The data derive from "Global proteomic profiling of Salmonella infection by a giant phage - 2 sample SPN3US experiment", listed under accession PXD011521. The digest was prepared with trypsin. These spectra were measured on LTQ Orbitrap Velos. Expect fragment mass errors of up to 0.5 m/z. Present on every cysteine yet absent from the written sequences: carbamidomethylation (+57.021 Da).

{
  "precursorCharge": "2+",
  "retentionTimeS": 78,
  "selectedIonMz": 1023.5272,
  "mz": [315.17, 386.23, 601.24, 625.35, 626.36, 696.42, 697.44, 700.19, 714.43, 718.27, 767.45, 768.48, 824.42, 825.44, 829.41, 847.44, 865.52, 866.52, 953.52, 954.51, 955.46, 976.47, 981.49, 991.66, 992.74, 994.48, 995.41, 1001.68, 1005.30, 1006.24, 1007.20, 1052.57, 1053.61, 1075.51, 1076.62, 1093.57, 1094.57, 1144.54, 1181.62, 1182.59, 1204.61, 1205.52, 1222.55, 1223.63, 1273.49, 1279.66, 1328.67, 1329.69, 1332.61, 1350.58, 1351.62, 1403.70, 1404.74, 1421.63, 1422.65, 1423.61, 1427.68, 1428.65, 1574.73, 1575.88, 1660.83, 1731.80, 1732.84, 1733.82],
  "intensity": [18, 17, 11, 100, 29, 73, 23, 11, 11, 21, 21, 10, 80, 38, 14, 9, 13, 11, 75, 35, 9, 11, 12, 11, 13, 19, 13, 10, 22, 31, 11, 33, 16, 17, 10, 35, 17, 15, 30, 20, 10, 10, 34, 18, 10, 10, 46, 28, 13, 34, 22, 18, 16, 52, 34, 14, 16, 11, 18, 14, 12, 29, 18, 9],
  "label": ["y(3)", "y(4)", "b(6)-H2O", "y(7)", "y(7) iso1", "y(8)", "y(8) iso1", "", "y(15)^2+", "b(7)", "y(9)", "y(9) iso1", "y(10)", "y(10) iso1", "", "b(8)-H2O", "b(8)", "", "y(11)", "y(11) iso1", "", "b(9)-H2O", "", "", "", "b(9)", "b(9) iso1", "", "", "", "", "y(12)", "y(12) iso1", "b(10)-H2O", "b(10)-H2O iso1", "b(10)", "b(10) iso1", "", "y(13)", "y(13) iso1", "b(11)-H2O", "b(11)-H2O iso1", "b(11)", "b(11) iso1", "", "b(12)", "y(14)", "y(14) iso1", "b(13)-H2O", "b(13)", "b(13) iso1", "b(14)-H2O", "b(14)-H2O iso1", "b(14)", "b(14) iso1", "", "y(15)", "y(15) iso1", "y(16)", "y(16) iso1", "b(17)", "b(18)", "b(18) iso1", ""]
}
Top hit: TGSLIM(+15.99)VFEVEGAAPAAAPAK - firm, 99%
Modifications: oxidation on M6 | Monoisotopic mass: 2045.0503 Da | Precursor mass error: -5.1 ppm | Matched intensity: 86% | Bonds covered: 12 of 20 | Order not shown by the fragments: T1-I5, P15-A17, P19-K21